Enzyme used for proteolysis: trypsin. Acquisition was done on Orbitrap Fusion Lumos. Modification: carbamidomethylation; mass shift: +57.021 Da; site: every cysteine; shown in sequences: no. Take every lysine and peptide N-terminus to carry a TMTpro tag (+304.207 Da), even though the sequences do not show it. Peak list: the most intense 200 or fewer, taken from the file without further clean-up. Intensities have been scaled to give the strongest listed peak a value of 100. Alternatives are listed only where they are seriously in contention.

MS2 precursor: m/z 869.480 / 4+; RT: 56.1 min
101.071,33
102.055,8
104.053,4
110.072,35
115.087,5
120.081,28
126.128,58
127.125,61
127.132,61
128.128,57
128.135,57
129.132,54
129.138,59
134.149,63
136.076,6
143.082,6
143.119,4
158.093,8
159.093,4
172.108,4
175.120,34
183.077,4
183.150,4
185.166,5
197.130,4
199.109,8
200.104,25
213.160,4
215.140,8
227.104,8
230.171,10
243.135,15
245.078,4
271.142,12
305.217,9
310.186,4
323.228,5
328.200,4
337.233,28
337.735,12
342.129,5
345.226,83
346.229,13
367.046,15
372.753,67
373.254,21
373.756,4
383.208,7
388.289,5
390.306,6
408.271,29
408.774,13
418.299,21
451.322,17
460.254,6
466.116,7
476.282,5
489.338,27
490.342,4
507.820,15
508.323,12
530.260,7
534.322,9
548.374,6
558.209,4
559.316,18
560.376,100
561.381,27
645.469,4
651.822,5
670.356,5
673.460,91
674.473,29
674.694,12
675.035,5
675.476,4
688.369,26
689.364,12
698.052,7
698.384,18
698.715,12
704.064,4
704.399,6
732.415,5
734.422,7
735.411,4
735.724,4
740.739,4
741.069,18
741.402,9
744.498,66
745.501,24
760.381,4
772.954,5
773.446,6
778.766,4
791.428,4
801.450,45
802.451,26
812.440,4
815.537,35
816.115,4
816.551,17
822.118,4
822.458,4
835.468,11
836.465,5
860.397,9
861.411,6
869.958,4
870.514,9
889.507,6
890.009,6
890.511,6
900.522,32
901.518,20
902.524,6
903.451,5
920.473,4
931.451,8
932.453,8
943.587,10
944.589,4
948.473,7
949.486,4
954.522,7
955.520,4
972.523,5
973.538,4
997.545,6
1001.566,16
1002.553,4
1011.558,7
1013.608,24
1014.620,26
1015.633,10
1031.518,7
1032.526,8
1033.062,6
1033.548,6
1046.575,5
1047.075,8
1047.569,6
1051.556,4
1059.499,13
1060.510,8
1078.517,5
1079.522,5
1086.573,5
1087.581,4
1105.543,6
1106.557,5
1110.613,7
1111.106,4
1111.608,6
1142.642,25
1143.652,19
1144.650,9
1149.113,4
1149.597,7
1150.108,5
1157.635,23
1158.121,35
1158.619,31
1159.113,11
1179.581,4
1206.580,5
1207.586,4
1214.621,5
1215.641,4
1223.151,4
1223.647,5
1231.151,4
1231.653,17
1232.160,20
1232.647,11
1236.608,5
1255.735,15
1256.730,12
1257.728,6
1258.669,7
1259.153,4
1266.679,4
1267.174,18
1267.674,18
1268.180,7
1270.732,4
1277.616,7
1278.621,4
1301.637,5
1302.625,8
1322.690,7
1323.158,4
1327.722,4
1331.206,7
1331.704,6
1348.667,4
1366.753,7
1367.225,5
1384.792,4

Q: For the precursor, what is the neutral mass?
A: In daltons, 3473.891, from (m/z − 1.00728) × 4.

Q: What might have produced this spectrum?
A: LAALAAQAFPERPHENAQLELVLEVDGLR
Chance of being right: 0.90

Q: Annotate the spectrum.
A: 101.071 Imm-Q, 102.055 Imm-E, 110.072 Imm-H, 115.087 internal AA-CO, 120.081 Imm-F, 126.128 reporter ion, 127.125 reporter ion, 127.132 reporter ion, 128.128 reporter ion, 128.135 reporter ion, 129.132 reporter ion, 129.138 reporter ion, 134.149 reporter ion, 143.082 internal AA, 158.093 y(1)-NH3, 172.108 internal AQ-CO, 175.120 y(1), 185.166 internal LV-CO, 199.109 internal PE-CO, 200.104 internal AQ, 213.160 internal LV, 215.140 internal LE-CO, 227.104 internal PE, 243.135 internal LE, 271.142 internal AAQ, 305.217 intact tag, 328.200 y(3)-NH3, 345.226 y(3), 346.229 y(3) 13C, 383.208 internal PER, 390.306 a(1), 418.299 b(1), 460.254 y(4), 489.338 b(2), 490.342 b(2) 13C, 559.316 y(5), 560.376 b(3), 561.381 b(3) 13C, 645.469 a(4), 670.356 y(6)-H2O, 673.460 b(4), 688.369 y(6), 698.052 b(17)^3+, 740.739 b(18)^3+, 744.498 b(5), 745.501 b(5) 13C, 801.450 y(7), 802.451 y(7) 13C, 815.537 b(6), 889.507 b(14)^2+, 890.009 b(14)^2+ 13C, 890.511 b(14)^2+ 13C2, 900.522 y(8), 901.518 y(8) 13C, 902.524 y(8) 13C2, 943.587 b(7), 944.589 b(7) 13C, 972.523 y(26)^3+, 1002.553 b(16)-NH3^2+, 1013.608 y(9), 1014.620 b(8), 1046.575 b(17)^2+, 1047.075 b(17)^2+ 13C, 1047.569 b(17)^2+ 13C2, 1110.613 b(18)^2+, 1111.106 b(18)^2+ 13C, 1111.608 b(18)^2+ 13C2, 1142.642 y(10), 1143.652 y(10) 13C, 1144.650 y(10) 13C2, 1149.113 y(20)-NH3^2+, 1157.635 y(20)^2+, 1158.121 b(19)-H2O^2+, 1158.619 b(19)-H2O^2+ 13C, 1159.113 b(19)-H2O^2+ 13C2, 1223.151 b(20)-NH3^2+, 1223.647 b(20)-NH3^2+ 13C, 1231.151 y(21)^2+, 1231.653 b(20)^2+, 1232.160 b(20)^2+ 13C, 1255.735 y(11), 1256.730 y(11) 13C, 1257.728 y(11) 13C2, 1266.679 y(22)^2+, 1366.753 y(12)-NH3

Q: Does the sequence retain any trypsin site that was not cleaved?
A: None.

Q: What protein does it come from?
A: Tripartite motif-containing protein 3 (Trim3, Q9R1R2), residues 278 to 306.

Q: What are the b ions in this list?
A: b1, b2, b3, b4, b5, b6, b7, b8, b14, b17, b18 and b20.

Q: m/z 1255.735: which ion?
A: The peak at m/z 1255.735 comes from y(11), that is, the last 11 residues (LELVLEVDGLR), charge 1+.